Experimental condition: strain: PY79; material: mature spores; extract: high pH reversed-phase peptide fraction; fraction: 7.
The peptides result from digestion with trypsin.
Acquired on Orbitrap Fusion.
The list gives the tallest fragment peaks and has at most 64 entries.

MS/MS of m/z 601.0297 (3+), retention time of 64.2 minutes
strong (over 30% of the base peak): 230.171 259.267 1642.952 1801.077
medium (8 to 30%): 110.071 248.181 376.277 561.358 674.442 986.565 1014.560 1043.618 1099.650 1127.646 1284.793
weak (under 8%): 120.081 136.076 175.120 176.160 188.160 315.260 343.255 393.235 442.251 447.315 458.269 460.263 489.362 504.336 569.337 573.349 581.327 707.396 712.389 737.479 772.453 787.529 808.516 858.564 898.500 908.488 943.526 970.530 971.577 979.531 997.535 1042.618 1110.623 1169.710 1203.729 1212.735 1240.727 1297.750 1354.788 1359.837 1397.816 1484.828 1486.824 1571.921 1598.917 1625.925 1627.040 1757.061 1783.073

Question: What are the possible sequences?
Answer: [+229.1629]-PDRPFTAIIGGAK[+229.1629] (firm, 99%)

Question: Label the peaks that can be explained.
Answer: 1801.08 -> parent, 230.17 -> cleaved tag, 561.36 -> y4, 376.28 -> y1, 1014.56 -> b7, 1127.65 -> b8, 1099.65 -> a8, 674.44 -> y5, 986.57 -> a7, 1359.84 -> y11, 504.34 -> y3, 1240.73 -> b9, 997.54 -> b7-NH3, 1212.74 -> a9, 442.25 -> b2, 943.53 -> b6, 1297.75 -> b10, 1203.73 -> y10, 120.08 -> imm. F, 581.33 -> b3-NH3, 447.32 -> y2, 787.53 -> y6, 1110.62 -> b8-NH3, 858.56 -> y7

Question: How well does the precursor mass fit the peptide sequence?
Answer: Since the calculated m/z is 601.0294, the error works out to +0.5 ppm.

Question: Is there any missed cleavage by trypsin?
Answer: None.

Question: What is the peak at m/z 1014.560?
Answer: m/z 1014.560 is labelled b7, which refers to the first 7 residues (PDRPFTA), charge 1+.

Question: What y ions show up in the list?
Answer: y1, y2, y3, y4, y5, y6, y7, y10 and y11.